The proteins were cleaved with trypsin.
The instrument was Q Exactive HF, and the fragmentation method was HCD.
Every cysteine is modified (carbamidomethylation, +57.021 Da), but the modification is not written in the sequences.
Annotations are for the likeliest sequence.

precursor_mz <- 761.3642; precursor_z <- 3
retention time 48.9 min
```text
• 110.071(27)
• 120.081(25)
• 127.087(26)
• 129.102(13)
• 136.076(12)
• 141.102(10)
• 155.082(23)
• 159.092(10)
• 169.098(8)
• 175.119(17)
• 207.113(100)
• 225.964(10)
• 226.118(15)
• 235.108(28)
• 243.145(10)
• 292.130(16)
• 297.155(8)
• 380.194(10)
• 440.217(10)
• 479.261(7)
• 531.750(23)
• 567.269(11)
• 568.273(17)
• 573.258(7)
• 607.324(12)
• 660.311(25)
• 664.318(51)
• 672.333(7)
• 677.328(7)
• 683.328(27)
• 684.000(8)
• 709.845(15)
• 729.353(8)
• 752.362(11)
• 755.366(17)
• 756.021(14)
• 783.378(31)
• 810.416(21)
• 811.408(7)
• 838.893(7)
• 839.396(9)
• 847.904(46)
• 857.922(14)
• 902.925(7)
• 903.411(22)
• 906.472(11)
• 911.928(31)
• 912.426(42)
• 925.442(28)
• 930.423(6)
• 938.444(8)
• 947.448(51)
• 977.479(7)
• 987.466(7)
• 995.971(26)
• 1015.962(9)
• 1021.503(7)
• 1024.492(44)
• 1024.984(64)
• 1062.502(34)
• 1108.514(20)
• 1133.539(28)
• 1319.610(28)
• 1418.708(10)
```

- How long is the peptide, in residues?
  20 residues.

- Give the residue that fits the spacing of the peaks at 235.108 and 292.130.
  The step is 57.022; glycine (G) has residue mass 57.021 and matches it.

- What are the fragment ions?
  {"a2": 207.113, "y16^2": 947.448, "y17^3": 664.318, "y14^2": 847.904, "y18^2": 1024.492, "y15^2 iso1": 912.426, "y9": 1062.502, "y15^2": 911.928, "y13^2": 783.378, "b2": 235.108, "y11": 1319.610, "y8": 925.442, "y10": 1133.539, "y18^3": 683.328, "imm. H": 110.071, "y17^2": 995.971, "internal GP-CO": 127.087, "y11^2": 660.311, "imm. F": 120.081, "internal GP": 155.082, "y9^2": 531.750, "y15-NH3^2": 903.411, "y7": 810.416, "y1": 175.119, "precursor-H2O^3": 755.366, "b3": 292.130, "y12^2": 709.845, "internal GPA": 226.118, "imm. Y": 136.076, "y10^2": 567.269, "y12": 1418.708, "internal PA-CO": 141.102, "imm. W": 159.092, "y18-NH3^2": 1015.962, "y14-NH3^2": 839.396, "internal PAQ": 297.155, "internal PA": 169.098, "y16-H2O^2": 938.444, "y15-H2O^2": 902.925, "internal PAQEFV": 672.333, "y17-NH3^2": 987.466, "y14-H2O^2": 838.893}

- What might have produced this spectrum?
  SFGPAQEFVWAHDSSQYAVR
Match probability: 0.90
Close rivals: none found